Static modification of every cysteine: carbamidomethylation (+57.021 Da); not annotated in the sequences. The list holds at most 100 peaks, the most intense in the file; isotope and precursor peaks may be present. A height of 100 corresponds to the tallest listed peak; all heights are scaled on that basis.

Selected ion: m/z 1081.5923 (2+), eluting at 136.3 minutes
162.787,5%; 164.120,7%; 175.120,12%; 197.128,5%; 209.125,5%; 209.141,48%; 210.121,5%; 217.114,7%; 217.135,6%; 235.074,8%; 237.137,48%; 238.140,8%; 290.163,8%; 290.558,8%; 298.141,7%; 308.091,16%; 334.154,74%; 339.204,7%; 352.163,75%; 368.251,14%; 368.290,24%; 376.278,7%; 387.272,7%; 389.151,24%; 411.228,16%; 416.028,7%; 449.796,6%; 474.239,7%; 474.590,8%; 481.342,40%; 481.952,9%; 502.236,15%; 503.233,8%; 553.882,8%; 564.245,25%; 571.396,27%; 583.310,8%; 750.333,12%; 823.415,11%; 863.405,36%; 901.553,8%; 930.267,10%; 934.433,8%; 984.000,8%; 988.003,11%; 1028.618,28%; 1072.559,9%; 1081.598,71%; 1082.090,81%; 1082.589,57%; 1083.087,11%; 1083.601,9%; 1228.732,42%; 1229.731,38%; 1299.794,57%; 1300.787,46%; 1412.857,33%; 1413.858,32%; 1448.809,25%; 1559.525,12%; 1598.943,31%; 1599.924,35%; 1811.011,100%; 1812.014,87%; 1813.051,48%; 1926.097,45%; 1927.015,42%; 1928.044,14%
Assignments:
| m/z | ion |
|---|---|
| 175.120 | y1 +R |
| 387.272 | y3 +IV |
| 571.396 | y5 +AL |
| 1028.618 | y9 |
| 1228.732 | y11 +SL |
| 1412.857 | y13 +LA |
| 1598.943 | y14 +W |
| 1811.011 | y16 +PD |
| 237.137 | b2 +HV |
| 352.163 | b3 +D |
| 564.245 | b5 +PD |
| 750.333 | b6 +W |
| 863.405 | b7 +L |
| 934.433 | b8 +A |
| 334.154 | b3-H2O |
| 502.236 | b9-H2O²⁺ |
| 209.141 | a2 |
| 238.140 | b2 iso1 |
| 1229.731 | y11 iso1 |
| 1413.858 | y13 iso1 |
| 1812.014 | y16 iso1 |
Sequences that fit:
- HVDPDWLASLTNLEALIVR: near certain
Formula: C98H156N26O29; Monoisotopic mass: 2161.1532 Da; Matched intensity: 47%; Cleavages seen: 10 of 18; Protein match: Secreted protein, putative (8033134, B7PY91); Position in protein: 173-191

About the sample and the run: Organisms in this study: Ixodes scapularis and Oryctolagus cuniculus. Sample details: extract: urea protein extract, trypsin digest. Protein digestion was performed with trypsin. The experiment used Q Exactive HF as its mass spectrometer.